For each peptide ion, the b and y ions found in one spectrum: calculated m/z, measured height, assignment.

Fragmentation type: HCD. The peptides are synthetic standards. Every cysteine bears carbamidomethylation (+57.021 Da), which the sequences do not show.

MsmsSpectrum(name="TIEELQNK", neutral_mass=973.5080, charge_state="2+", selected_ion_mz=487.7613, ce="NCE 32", peaks=[(760.384, 1000, "y6"), (215.139, 426, "b2"), (261.156, 325, "y2"), (502.298, 261, "y4"), (631.341, 216, "y5"), (389.214, 156, "y3"), (344.182, 39, "b3"), (873.468, 36, "y7"), (147.113, 34, "y1"), (473.224, 19, "b4"), (437.237, 14, "y7^2"), (251.653, 7, "y4^2"), (586.308, 6, "b5"), (380.695, 2, "y6^2")])

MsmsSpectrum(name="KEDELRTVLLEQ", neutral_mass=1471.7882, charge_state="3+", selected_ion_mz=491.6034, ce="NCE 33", peaks=[(147.076, 1000, "y1"), (542.803, 858, "b9^2"), (486.261, 405, "b8^2"), (599.346, 378, "b10^2"), (663.867, 143, "b11^2"), (1084.600, 121, "b9"), (971.516, 61, "b8"), (436.727, 61, "b7^2"), (276.119, 49, "y2"), (373.172, 38, "b3"), (1197.684, 30, "b10"), (258.145, 29, "b2"), (386.203, 19, "b6^2"), (502.214, 15, "b4"), (771.400, 15, "b6"), (615.298, 14, "b5"), (872.447, 13, "b7"), (389.203, 8, "y3")])

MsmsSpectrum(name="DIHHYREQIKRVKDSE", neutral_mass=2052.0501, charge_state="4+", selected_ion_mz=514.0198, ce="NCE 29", peaks=[(608.987, 1000, "y14^3"), (563.301, 534, "y13^3"), (148.060, 223, "y1"), (517.614, 195, "y12^3"), (366.177, 133, "b3"), (636.006, 117, "b15^3"), (606.996, 89, "b14^3"), (235.092, 46, "y2"), (229.118, 45, "b2"), (775.918, 25, "y12^2"), (568.653, 24, "b13^3"), (844.447, 19, "y13^2")])

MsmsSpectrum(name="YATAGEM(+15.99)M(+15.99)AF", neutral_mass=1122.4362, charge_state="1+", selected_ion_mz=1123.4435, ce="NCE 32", peaks=[(531.194, 1000, "y4"), (384.159, 601, "y3"), (593.257, 322, "b6"), (740.292, 284, "b7"), (336.155, 258, "b3"), (788.295, 217, "y7"), (235.108, 191, "b2"), (887.327, 146, "b8"), (889.343, 139, "y8"), (717.258, 125, "y6"), (464.214, 86, "b5"), (237.123, 78, "y2"), (166.086, 47, "y1")])

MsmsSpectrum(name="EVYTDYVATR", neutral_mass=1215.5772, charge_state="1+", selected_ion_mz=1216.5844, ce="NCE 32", peaks=[(609.336, 1000, "y5"), (175.119, 221, "y1"), (771.320, 181, "b6"), (608.256, 125, "b5"), (1087.542, 114, "y9"), (870.388, 60, "b7"), (446.272, 55, "y4"), (392.182, 53, "b3"), (347.204, 51, "y3"), (724.362, 45, "y6"), (988.473, 39, "y8"), (276.167, 35, "y2"), (229.118, 34, "b2")])

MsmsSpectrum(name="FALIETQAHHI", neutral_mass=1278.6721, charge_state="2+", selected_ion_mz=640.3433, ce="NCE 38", peaks=[(219.113, 1000, "b2"), (269.161, 418, "y2"), (835.406, 318, "y7"), (332.197, 292, "b3"), (406.220, 246, "y3"), (706.363, 197, "y6"), (948.490, 191, "y8"), (477.257, 89, "y4"), (1061.574, 63, "y9"), (605.315, 44, "y5"), (474.749, 25, "y8^2"), (418.206, 18, "y7^2"), (1132.611, 16, "y10"), (353.685, 13, "y6^2"), (445.281, 12, "b4"), (531.291, 8, "y9^2"), (132.102, 6, "y1")])

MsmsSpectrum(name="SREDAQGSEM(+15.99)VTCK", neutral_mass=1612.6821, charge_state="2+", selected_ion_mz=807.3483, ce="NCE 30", peaks=[(307.143, 1000, "y2"), (408.191, 912, "y3"), (488.210, 623, "b4"), (960.402, 477, "b9"), (1206.505, 425, "b11"), (1307.553, 360, "b12"), (687.306, 349, "b6"), (1107.437, 298, "b10"), (654.280, 289, "b12^2"), (654.295, 289, "y5"), (147.113, 243, "y1"), (1126.487, 228, "y10"), (507.260, 190, "y4"), (554.222, 182, "b10^2"), (927.391, 179, "y8"), (744.327, 158, "b7"), (559.247, 143, "b5"), (831.359, 135, "b8"), (1467.584, 123, "b13"), (734.296, 87, "b13^2"), (480.704, 86, "b9^2"), (603.756, 70, "b11^2"), (870.370, 63, "y7"), (244.140, 61, "b2"), (783.338, 56, "y6"), (373.183, 49, "b3"), (1370.556, 39, "y12"), (1055.450, 27, "y9"), (1241.514, 24, "y11")])

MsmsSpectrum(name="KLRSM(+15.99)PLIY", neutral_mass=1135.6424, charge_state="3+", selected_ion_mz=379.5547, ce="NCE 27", peaks=[(421.749, 1000, "b7^2"), (182.081, 886, "y1"), (408.249, 560, "y3"), (365.207, 236, "b6^2"), (478.292, 182, "b8^2"), (632.355, 159, "b5"), (316.681, 148, "b5^2"), (842.492, 137, "b7"), (295.165, 23, "y2"), (242.186, 13, "b2"), (729.408, 12, "b6"), (485.319, 7, "b4")])